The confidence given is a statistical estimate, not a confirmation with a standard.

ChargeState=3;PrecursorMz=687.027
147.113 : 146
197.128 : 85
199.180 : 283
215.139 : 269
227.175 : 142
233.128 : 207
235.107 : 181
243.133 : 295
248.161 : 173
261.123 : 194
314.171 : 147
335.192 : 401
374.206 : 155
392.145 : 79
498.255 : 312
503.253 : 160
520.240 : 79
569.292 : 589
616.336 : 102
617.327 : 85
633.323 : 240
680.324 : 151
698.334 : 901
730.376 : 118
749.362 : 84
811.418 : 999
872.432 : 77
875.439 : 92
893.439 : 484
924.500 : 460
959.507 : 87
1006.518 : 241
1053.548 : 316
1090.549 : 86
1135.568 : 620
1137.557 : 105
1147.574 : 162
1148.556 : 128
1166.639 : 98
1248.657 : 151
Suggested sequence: LKDFEPYLEILEAYSTK (0.99)
PTMs: none
Formula: C97H147N19O30
Bonds covered: 12 of 16
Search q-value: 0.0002
Protein match: Sphingosine-1-phosphate lyase 1 (Sgpl1, Q8CHN6)
Taxon: Rattus norvegicus
Residues the ladder does not order: L1-E5
Ions assigned:
147.113,y1
199.180,int IL-CO
215.139,int LE-CO
227.175,int IL
233.128,int PY-CO
235.107,int AY
243.133,int LE
248.161,y2
261.123,int PY
314.171,int LEA
335.192,y3
374.206,int PYL
392.145,int DFE
498.255,y4
503.253,int EPYL
520.240,int KDFE
569.292,y5
616.336,int PYLEI
633.323,b5
680.324,y6-H2O
698.334,y6
730.376,b6
811.418,y7
893.439,b7
924.500,y8
1006.518,b8
1053.548,y9
1135.568,b9
1166.639,y10
1248.657,b10

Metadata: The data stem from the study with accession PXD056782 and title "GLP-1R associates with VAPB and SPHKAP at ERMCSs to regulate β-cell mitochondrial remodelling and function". Sample organism: Rattus norvegicus. Enzyme used for proteolysis: trypsin. Which instrument and fragmentation? Q Exactive and HCD.